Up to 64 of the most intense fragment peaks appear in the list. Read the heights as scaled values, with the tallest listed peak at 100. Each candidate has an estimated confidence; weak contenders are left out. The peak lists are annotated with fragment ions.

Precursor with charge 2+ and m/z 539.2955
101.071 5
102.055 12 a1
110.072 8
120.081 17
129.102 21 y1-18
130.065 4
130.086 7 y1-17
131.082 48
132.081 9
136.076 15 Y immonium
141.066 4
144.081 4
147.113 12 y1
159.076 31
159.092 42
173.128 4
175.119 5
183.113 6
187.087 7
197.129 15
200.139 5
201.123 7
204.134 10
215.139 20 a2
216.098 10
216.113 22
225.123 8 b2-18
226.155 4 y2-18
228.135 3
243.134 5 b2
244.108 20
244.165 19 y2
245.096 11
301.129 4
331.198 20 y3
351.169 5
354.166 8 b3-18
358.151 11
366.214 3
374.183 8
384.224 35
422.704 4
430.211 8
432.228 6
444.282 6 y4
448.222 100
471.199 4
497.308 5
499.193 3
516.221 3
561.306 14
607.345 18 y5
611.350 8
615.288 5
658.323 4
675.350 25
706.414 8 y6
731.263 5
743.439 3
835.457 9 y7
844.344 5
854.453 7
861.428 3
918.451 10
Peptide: ELEVYISPK (secure, 99%)
Formula: C50H80N10O16
Neutral mass: 1076.576 Da
Order taken from the database: E1-L2

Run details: The digestion used trypsin. Instrument | Q Exactive HF-X.